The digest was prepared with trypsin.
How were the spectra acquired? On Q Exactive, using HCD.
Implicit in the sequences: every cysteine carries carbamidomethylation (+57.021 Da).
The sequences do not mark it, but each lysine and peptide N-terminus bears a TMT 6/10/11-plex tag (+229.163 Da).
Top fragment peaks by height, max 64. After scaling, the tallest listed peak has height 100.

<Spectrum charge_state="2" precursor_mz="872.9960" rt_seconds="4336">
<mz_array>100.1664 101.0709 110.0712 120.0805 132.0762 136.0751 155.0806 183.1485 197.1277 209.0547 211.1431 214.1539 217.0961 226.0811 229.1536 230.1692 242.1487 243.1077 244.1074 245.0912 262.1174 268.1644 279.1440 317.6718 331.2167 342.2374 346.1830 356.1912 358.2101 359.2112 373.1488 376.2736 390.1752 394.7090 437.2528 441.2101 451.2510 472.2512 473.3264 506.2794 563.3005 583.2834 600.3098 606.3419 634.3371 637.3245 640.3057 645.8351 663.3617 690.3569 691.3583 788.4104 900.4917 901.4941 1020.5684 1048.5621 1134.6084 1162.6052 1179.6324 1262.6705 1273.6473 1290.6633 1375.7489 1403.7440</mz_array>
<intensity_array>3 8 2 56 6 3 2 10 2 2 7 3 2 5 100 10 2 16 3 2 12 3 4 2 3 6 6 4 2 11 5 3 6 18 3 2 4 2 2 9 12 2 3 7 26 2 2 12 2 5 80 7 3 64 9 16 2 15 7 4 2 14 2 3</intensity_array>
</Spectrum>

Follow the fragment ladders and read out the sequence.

The precursor m/z of 872.9960 at charge 2+ translates to a neutral mass of 1743.977 Da.

The b ladder begins at 1.007 (a proton) and is read from the N-terminus:
b1 359.2112: +358.2039 = E with the terminal +229.16
b2 506.2794: +147.0682 = F
b3 563.3005: +57.0211 = G
b4 634.3371: +71.0366 = A
b5 691.3583: +57.0212 = G
b6 788.4104: +97.0521 = P
b7 901.4941: +113.0837 = L/I
b8 1048.5621: +147.0680 = F
b9 1162.6052: +114.0431 = N
b10 1290.6633: +128.0581 = Q
b11 1403.7440: +113.0807 = L/I
What remains between the final b ion and the whole peptide (MH+, less water)? 323.23 = a gap that this step does not resolve

From these steps alone: EFGAGPLFNQL[gap 323.23]. L is written for L/I.

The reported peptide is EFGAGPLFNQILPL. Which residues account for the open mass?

The gap of 323.23 is LPL, calculated 323.221.
Its calculated mass is 1743.976 Da, and the precursor gives 1743.977.

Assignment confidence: 99%
Marked peaks: imm Q = 101.0709; imm F = 120.0805; GP internal = 155.0806; y2-H2O = 211.1431; QI-CO internal = 214.1539; y2 = 229.1536; intact tag = 230.1692; QI internal = 242.1487; NQ internal = 243.1077; FN internal = 262.1174; GPL internal = 268.1644; a1 = 331.2167; y3 = 342.2374; NQI internal = 356.1912; PLF internal = 358.2101; b1 = 359.2112; FNQ internal = 390.1752; PLFN internal = 472.2512; b2 = 506.2794; b3 = 563.3005; PLFNQ internal = 600.3098; a4 = 606.3419; b4 = 634.3371; a5 = 663.3617; b5 = 691.3583; b6 = 788.4104; b7 = 901.4941; a8 = 1020.5684; b8 = 1048.5621; a9 = 1134.6084; b9 = 1162.6052; a10 = 1262.6705; b10-NH3 = 1273.6473; b10 = 1290.6633; a11 = 1375.7489; b11 = 1403.7440